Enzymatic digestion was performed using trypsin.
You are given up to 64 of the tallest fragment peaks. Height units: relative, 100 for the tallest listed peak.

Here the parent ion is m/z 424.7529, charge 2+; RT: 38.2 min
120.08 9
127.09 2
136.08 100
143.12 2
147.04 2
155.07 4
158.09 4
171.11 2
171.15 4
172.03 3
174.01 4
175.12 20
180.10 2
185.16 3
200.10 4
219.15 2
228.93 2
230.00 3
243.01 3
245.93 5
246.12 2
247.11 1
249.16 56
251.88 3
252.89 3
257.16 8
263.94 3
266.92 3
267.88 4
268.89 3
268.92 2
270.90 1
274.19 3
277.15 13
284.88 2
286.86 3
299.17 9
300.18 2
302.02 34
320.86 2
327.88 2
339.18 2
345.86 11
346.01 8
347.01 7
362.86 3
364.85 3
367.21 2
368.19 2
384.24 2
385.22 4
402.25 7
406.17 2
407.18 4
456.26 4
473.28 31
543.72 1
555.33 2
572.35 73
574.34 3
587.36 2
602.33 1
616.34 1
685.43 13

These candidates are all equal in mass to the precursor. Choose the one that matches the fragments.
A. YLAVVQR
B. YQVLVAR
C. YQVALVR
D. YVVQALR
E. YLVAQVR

E; YLVAQVR. Matches among the b and y ions: 5 for A, 2 for B, 3 for C, 2 for D and 7 for E.

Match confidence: very strong
Annotated peaks: y1 +R = 175.12; y2 +V = 274.19; y3 +Q = 402.25; y4 +A = 473.28; y5 +V = 572.35; y6 +L = 685.43; b2 +YL = 277.15; y1-NH3 = 158.09; y2-NH3 = 257.16; y3-H2O = 384.24; y3-NH3 = 385.22; y4-NH3 = 456.26; y5-NH3 = 555.33; a2 = 249.16; int. VA-CO = 143.12; int. VA = 171.11; int. AQ = 200.10; int. VAQ = 299.17; immonium Y = 136.08